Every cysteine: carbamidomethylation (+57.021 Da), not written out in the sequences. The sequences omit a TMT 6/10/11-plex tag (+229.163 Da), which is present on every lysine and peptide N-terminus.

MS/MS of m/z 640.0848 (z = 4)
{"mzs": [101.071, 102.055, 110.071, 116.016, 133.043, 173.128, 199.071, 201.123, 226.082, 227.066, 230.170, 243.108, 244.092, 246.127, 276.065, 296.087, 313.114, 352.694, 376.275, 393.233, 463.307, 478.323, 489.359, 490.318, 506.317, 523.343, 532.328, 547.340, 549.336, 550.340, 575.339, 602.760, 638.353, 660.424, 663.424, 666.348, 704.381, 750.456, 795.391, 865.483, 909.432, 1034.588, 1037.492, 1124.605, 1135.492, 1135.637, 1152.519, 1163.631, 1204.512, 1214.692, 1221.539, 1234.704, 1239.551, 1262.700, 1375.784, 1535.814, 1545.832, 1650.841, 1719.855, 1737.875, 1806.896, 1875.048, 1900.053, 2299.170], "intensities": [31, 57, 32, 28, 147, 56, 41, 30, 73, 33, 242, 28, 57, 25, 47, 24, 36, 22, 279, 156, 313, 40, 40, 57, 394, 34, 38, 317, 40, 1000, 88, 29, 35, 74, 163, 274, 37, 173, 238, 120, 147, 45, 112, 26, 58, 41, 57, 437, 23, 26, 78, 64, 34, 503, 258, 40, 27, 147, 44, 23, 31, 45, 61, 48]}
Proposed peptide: SKSGSEEVLCDSCIGNK
Estimated probability: 99%
Modifications: only the fixed ones
Monoisotopic mass: 2556.3132 Da
Mass error: -1.2 ppm
Bond coverage: 11 of 16
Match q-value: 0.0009
Organism: Homo sapiens
Neutral mass: 2556.310 Da
Residues the ladder does not order: S1-E6
Annotated peaks:
immonium E: 102.055
immonium C(cam): 133.043
cleaved tag: 230.170
y1: 376.275
y2: 490.318
y3: 547.340
y4: 660.424
b6: 1034.588
a7: 1135.637
b7: 1163.631
a8: 1234.704
b8: 1262.700
b9: 1375.784
b10: 1535.814
b11: 1650.841
b12-H2O: 1719.855
b12: 1737.875

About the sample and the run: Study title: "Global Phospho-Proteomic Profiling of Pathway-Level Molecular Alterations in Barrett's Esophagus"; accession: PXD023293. Sample: Homo sapiens. Experimental condition: material: esophageal biopsy; multiplexed: Barrett's esophagus, paired adjacent normal and non-Barrett's control biopsies. Digest: trypsin. Instrument of acquisition: Q Exactive HF-X. Multiply charged fragments may be listed at their singly charged m/z, since the data were charge-deconvoluted.